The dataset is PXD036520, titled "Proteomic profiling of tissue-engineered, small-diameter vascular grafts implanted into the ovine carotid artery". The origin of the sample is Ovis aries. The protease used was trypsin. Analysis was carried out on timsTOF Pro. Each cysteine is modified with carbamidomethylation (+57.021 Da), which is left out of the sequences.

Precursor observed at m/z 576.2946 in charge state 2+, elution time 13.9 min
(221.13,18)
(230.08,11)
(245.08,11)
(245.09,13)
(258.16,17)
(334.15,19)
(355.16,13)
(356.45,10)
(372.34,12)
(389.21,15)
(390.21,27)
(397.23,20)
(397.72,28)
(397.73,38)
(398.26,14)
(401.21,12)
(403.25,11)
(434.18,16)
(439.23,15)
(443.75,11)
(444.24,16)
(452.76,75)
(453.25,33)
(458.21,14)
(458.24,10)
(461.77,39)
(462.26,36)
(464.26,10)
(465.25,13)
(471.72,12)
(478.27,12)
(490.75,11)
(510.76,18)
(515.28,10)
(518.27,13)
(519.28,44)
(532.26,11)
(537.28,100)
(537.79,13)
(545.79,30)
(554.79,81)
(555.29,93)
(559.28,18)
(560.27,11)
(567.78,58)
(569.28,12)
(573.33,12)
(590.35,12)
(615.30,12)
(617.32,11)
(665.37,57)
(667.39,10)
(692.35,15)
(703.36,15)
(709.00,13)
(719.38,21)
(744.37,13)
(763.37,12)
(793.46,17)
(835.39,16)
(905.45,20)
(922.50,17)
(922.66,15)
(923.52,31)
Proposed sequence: (carb)-ADEKKFWGK (leaning, 70%); or anything else (doubtful, 30%)
Neutral mass: 1150.575 Da
Annotated peaks: 390.21 y3, 537.28 y4, 665.37 y5, 793.46 y6, 397.23 y6++, 922.50 y7, 519.28 y8++, 230.08 b2, 615.30 b5, 452.76 y7-H2O++, 453.25 y7-NH3++, 510.76 y8-NH3++, 744.37 b6-H2O, 567.78 parent-NH3++